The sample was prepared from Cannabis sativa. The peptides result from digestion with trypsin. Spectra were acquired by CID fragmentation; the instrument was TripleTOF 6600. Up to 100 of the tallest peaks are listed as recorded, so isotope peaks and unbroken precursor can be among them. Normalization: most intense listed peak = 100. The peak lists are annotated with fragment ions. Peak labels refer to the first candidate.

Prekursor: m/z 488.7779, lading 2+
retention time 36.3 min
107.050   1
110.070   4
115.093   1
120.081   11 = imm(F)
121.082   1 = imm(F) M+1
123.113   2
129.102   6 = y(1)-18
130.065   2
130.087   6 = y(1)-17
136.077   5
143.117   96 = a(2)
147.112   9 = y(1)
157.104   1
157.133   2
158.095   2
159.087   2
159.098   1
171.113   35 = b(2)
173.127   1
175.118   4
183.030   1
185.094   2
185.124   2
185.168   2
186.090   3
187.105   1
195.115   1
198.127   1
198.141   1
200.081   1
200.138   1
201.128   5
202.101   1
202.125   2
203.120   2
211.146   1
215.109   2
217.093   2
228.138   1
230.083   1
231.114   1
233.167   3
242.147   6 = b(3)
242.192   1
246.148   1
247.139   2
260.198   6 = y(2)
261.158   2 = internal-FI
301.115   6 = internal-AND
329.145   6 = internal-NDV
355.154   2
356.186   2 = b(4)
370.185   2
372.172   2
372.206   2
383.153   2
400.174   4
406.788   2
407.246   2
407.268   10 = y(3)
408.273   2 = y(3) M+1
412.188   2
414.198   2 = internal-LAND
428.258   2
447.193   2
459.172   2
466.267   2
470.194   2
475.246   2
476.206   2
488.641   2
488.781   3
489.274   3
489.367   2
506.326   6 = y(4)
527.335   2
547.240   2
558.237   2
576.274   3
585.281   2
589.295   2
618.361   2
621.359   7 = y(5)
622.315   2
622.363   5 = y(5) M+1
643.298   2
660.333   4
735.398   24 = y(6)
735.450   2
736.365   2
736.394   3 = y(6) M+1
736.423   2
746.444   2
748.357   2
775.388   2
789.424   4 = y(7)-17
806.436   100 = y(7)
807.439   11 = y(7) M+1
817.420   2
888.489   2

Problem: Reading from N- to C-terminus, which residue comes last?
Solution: It is lysine (K).

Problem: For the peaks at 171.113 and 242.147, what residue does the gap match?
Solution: Gap of 71.034 observed, consistent with residue mass 71.037 for alanine (A).

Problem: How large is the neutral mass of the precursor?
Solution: 975.541 Da, i.e. (m/z − 1.00728) × 2.

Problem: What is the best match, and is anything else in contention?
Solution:
1. GLANDVFIK (99%)

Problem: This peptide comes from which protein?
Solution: alpha-D-xyloside xylohydrolase (F8388_015154, A0A7J6HJH0), residues 402 to 410; the same sequence is also encoded elsewhere (other genes: 1).

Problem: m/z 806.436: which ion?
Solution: Peak at m/z 806.436, assigned y(7): the last 7 residues (ANDVFIK), charge 1+.

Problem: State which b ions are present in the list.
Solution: b2, b3 and b4.